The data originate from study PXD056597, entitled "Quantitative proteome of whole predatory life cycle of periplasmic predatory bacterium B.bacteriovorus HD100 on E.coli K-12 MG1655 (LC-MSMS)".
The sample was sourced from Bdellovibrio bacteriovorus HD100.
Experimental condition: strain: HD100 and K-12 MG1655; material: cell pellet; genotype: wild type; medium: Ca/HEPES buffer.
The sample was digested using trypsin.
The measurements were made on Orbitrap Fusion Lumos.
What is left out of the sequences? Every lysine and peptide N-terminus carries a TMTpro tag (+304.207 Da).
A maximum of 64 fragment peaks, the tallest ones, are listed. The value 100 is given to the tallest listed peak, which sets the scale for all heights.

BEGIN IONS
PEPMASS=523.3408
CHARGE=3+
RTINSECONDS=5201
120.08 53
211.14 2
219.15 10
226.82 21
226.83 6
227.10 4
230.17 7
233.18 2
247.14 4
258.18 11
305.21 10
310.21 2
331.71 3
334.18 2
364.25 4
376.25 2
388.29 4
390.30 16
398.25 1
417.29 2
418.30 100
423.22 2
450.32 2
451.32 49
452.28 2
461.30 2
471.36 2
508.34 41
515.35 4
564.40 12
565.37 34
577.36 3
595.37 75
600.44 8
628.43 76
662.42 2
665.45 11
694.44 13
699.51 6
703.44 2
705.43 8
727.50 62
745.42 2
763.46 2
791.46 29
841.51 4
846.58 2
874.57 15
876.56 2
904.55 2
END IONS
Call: IPLVFVSGK [0.99]
Modifications: only the fixed ones
Formula: C63[13C]14H128N12[15N]4O17
Theoretical neutral mass: 1566.9994 Da
Precursor error: +0.7 ppm
Bonds covered: 8 of 8
Protein match: Putative transcriptional regulator PhoB-like (Bd0374, Q6MQT6)
Residues: 118-126
Species: Bdellovibrio bacteriovorus
Measured neutral mass: 1567.001 Da
Peak identities: 418.30 b1 | 628.43 b3 | 595.37 y3 | 727.50 b4 | 120.08 imm. F | 451.32 y1 | 508.34 y2 | 390.30 a1 | 874.57 b5 | 694.44 y4 | 219.15 internal VF-CO | 305.21 intact tag | 600.44 a3 | 699.51 a4 | 841.51 y5 | 247.14 internal VF | 515.35 b2 | 577.36 y3-H2O | 334.18 internal FVS | 846.58 a5 | 310.21 internal PLV | 211.14 internal PL